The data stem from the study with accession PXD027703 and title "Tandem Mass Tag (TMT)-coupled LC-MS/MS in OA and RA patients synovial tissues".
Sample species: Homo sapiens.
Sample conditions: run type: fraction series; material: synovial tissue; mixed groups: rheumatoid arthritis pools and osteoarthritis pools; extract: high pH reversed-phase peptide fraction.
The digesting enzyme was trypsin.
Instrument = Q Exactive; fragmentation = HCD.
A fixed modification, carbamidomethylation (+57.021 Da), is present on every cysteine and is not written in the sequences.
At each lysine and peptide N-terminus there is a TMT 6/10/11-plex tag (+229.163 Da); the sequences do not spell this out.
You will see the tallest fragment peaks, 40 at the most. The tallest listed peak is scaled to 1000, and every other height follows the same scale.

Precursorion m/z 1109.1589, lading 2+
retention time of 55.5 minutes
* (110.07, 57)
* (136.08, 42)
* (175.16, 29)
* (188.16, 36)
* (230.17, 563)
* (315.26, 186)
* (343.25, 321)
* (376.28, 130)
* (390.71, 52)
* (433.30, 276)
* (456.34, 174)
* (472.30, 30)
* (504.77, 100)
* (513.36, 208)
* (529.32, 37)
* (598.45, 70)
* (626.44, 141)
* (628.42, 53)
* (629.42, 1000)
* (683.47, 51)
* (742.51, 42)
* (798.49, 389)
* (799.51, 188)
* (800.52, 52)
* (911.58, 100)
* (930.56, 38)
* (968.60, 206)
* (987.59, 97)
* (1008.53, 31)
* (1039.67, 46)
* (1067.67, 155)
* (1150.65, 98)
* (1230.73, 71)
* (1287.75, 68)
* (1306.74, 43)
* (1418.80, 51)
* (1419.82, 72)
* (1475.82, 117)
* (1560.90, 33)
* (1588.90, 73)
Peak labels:
- y1 +K, 376.28
- y2 +G, 433.30
- y4 +PV, 629.42
- y5 +I, 742.51
- y7 +MG, 930.56
- y8 +G, 987.59
- y9 +Y, 1150.65
- y11 +GV, 1306.74
- y12 +L, 1419.82
- b1 +I, 343.25
- b2 +L, 456.34
- b3 +G, 513.36
- b4 +L, 626.44
- b5 +G, 683.47
- b6 +D, 798.49
- b7 +L, 911.58
- b8 +G, 968.60
- b9 +V, 1067.67
- b10 +Y, 1230.73
- b11 +G, 1287.75
- b12 +M, 1418.80
- b13 +G, 1475.82
- b14 +I, 1588.90
- a1, 315.26
- a4, 598.45
- a9, 1039.67
- a14, 1560.90
- imm(Y), 136.08
- whole tag, 230.17
Putative peptide: ILGLGDLGVYGMGIPVGK (high)
Modifications: only the fixed ones
Matched intensity: 88%
Bonds covered: 16 of 17
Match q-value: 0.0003
Source protein: NAD-dependent malic enzyme, mitochondrial (ME2, P23368)
Protein's organism: Homo sapiens
Order not fixed by the main ion series: P15-V16